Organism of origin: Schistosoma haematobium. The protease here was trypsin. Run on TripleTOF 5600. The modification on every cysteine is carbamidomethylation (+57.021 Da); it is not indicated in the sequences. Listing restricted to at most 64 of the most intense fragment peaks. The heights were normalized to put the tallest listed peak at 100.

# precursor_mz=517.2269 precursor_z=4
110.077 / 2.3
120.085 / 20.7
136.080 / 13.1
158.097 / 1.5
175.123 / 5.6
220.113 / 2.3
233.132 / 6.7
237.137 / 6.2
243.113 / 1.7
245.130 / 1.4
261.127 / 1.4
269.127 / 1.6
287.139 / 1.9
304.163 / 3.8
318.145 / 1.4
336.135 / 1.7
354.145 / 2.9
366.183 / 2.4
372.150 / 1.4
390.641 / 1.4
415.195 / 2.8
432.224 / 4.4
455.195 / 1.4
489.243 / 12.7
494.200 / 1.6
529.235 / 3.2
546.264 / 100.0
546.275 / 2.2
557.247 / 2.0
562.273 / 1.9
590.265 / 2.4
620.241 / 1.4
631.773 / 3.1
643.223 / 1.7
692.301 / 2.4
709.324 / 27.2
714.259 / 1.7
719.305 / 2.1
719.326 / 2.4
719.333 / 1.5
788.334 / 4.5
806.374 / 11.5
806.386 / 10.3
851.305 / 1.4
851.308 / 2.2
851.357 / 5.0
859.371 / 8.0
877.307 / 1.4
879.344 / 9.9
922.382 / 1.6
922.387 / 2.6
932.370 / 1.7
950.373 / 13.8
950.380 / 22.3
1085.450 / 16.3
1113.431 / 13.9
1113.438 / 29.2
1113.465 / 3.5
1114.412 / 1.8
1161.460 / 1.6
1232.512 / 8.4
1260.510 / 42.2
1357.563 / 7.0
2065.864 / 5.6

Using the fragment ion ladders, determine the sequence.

The precursor is at m/z 517.2269, its charge is 4+, and its neutral mass is 2064.878 Da.

The y ladder begins at 19.018 (water plus a proton) and is read from the C-terminus:
y2 304.163: +285.145 = a gap (could be E + R, or V + W, in either order)
y3 432.224: +128.061 = Q
y4 489.243: +57.019 = G
y5 546.264: +57.021 = G
y6 709.324: +163.060 = Y
y7 806.374: +97.050 = P
MH+ minus the last y ion: 1259.51 = unidentified residues

b ladder, starting at 1.007 for a proton, read from the N-terminus:
b2 237.137: +236.130 = a gap (could be H + V, in either order)
b3 366.183: +129.046 = E
b5 590.265: +224.082 = a gap (could be H + S, in either order)
b6 719.305: +129.040 = E
b7 879.344: +160.039 = C(+57.02)
b8 950.380: +71.036 = A
b9 1113.438: +163.058 = Y
b10 1260.510: +147.072 = F
b11 1357.563: +97.053 = P

Partial sequence: <gap 236.130>E<gap 224.082>ECAYFPYGGQ<gap 285.145>.

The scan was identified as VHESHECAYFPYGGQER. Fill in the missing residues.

Gap 236.130 -> VH (236.127)
Gap 224.082 -> SH (224.091)
Gap 285.145 -> ER (285.144)
Its calculated mass is 2064.875 Da, and the precursor gives 2064.878.

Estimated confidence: 99%
Ions assigned: y2 at 304.163, y3 at 432.224, y4 at 489.243, y5 at 546.264, y6 at 709.324, y7 at 806.374, b2 at 237.137, b3 at 366.183, b5 at 590.265, b6 at 719.305, b7 at 879.344, b8 at 950.380, b9 at 1113.438, b10 at 1260.510, b11 at 1357.563, y2-NH3 at 287.139, y3-NH3 at 415.195, y5-NH3 at 529.235, y6-NH3 at 692.301, b8-H2O at 932.370, a5 at 562.273, a8 at 922.387, a9 at 1085.450, a10 at 1232.512, internal FP at 245.130, internal PYG at 318.145, internal HES at 354.145, internal GGQE at 372.150